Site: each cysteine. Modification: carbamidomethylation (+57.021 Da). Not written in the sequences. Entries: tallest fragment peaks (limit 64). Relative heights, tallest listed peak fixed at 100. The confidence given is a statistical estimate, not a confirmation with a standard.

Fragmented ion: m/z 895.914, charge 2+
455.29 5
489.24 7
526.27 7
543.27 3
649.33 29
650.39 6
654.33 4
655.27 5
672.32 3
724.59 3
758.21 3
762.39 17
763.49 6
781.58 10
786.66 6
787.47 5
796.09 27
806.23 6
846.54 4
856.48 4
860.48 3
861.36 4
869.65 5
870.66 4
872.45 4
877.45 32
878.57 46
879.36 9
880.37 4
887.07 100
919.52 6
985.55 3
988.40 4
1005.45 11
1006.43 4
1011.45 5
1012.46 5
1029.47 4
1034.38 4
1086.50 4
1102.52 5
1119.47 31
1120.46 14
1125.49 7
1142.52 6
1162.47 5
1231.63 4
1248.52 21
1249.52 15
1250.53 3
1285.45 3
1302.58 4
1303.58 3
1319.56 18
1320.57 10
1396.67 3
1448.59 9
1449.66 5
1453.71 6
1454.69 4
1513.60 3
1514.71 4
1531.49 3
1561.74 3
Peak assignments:
b4-17	455.29
y4	489.24
b5-17	526.27
b5	543.27
y5	649.33
y5 13C	650.39
b6-18	654.33
b6-17	655.27
b6	672.32
y6	762.39
y6 13C	763.49
y13^2+	781.58
y7	877.45
parent-18^2+	887.07
y8-17	988.40
y8	1005.45
y8 13C	1006.43
b9-18	1011.45
b9	1029.47
y9-17	1102.52
y9	1119.47
y9 13C	1120.46
b10-17	1125.49
b10	1142.52
y10	1248.52
y10 13C	1249.52
b11-17	1285.45
y11	1319.56
y11 13C	1320.57
y12	1448.59
y12 13C	1449.66
b13-18	1513.60
b13	1531.49
y13	1561.74
Interpretation: QTLEAENQDLCNDLK
Confidence: 99%
Formula: C72H119N21O30S | Calculated mass: 1789.8152 Da | Cleavages seen: 11 of 14 | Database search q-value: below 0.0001 | Precursor neutral mass: 1789.813 Da | Stretches of unproven order: Q1-T2, N12-D13, L14-K15

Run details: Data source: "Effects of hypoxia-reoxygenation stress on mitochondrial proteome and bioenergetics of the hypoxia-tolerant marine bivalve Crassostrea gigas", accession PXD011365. The sample originates from Magallana gigas. Conditions of this sample: material: gill mitochondria; extract: phosphoprotein-enriched mitochondrial proteins. Enzyme used for proteolysis: trypsin. Expect fragment mass errors of up to 0.5 m/z.